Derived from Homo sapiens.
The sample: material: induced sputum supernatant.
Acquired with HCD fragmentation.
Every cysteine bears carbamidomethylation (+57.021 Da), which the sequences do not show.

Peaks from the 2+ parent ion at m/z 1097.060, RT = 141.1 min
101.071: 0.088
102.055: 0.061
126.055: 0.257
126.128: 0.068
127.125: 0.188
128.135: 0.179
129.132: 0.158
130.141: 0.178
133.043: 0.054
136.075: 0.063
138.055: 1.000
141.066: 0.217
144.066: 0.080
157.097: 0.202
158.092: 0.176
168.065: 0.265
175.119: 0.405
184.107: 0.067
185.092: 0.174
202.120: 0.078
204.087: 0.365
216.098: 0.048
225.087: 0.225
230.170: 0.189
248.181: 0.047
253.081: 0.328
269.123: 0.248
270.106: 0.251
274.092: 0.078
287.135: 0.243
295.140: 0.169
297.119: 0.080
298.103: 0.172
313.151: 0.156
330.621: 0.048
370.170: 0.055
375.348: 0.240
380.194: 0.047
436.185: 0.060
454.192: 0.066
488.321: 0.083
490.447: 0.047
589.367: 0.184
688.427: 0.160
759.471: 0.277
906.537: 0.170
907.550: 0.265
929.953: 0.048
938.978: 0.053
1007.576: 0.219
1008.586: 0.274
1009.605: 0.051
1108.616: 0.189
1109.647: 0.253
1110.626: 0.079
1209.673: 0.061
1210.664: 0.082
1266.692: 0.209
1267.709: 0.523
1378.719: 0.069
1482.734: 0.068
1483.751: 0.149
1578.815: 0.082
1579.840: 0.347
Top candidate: [+43.0058]-ASRQEPSQGTTTFAVTSILR
Confidence: 99%
Other possibilities: none
Modified residues: carbamylation on the N-terminus; Molecular formula: C92H153N29O33; Source protein: Immunoglobulin heavy constant alpha 1 (IGHA1, P01876); Protein positions: 280-299; Residues whose order the peaks leave open: A1-E5, P6-Q8, S17-L19
What each peak is:
175.119,y(1)
759.471,y(7)
1008.586,y(9) isotope
1007.576,y(9)
1266.692,y(12)
1108.616,y(10)
589.367,y(5)
158.092,y(1)-NH3
906.537,y(8)
688.427,y(6)
101.071,imm(Q)
488.321,y(4)
1578.815,y(15)
1209.673,y(11)
102.055,imm(E)